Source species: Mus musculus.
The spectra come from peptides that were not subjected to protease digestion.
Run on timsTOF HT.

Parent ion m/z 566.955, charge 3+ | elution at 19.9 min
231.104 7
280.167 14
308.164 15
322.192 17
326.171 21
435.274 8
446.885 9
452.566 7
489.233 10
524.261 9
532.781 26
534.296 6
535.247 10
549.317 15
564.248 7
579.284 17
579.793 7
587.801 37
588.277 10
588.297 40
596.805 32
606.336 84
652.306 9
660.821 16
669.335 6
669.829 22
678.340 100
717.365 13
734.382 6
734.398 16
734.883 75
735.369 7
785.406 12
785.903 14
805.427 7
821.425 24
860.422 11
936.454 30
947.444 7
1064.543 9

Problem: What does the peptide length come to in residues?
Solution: 14 amino acid residues.

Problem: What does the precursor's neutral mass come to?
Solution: 1697.843 Da; that is (m/z − 1.00728) times 3.

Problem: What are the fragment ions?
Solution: 322.192 y2; 435.274 y3; 549.317 y4; 606.336 y5; 734.398 y6; 821.425 y7; 936.454 y8; 1064.543 y9; 532.781 y9++; 596.805 y10++; 678.340 y11++; 734.883 y12++; 785.406 y13++; 717.365 y6-NH3; 524.261 y9-NH3++; 587.801 y10-H2O++; 588.297 y10-NH3++; 669.335 y11-H2O++; 669.829 y11-NH3++; 326.171 b3-H2O; 489.233 b4-H2O; 860.422 b7-H2O; 947.444 b8-H2O; 785.903 y13++ 13C

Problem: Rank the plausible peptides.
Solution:
* ETLYQKDSQGNLFR 0.99

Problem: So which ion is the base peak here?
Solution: m/z 678.340 represents y11++, namely the last 11 residues (YQKDSQGNLFR), charge 2+.